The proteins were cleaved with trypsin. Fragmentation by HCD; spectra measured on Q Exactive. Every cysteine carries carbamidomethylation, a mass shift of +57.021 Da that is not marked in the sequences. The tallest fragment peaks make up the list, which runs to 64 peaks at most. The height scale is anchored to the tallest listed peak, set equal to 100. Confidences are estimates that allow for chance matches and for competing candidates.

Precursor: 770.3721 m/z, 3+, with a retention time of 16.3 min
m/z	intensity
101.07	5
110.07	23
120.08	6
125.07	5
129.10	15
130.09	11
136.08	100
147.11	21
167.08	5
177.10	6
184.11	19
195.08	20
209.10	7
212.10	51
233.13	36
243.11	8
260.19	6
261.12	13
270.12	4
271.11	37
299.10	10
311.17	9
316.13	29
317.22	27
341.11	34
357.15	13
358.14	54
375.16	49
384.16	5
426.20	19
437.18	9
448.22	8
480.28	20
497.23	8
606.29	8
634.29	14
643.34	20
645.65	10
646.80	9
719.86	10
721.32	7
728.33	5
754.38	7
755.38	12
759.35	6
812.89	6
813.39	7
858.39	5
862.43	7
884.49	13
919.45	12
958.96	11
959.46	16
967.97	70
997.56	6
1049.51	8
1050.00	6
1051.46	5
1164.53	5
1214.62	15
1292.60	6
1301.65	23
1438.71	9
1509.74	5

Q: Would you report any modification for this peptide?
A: Nope.

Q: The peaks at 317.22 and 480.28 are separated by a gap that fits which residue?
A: The observed gap, 163.06, agrees with the residue mass of tyrosine (Y), 163.06.

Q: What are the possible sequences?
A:
- NPYPNVDAHSGCLLQYYGLK - 99%

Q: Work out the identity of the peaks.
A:
147.11: y1
260.19: y2
317.22: y3
480.28: y4
643.34: y5
884.49: y7
997.56: y8
1214.62: y10
1301.65: y11
1438.71: y12
719.86: y12++
1509.74: y13
755.38: y13++
812.89: y14++
862.43: y15++
919.45: y16++
967.97: y17++
645.65: y17+++
1049.51: y18++
212.10: b2
375.16: b3
129.10: y1-H2O
130.09: y1-NH3
754.38: y6-NH3
958.96: y17-H2O++
959.46: y17-NH3++
195.08: b2-NH3
357.15: b3-H2O
358.14: b3-NH3
184.11: a2
209.10: internal AH
233.13: internal PY-CO
261.12: internal PY
311.17: internal PNV
384.16: internal YYG
426.20: internal PNVD
497.23: internal YYGL
634.29: internal PNVDAH
101.07: immonium Q
110.07: immonium H
136.08: immonium Y
813.39: y14++ M+1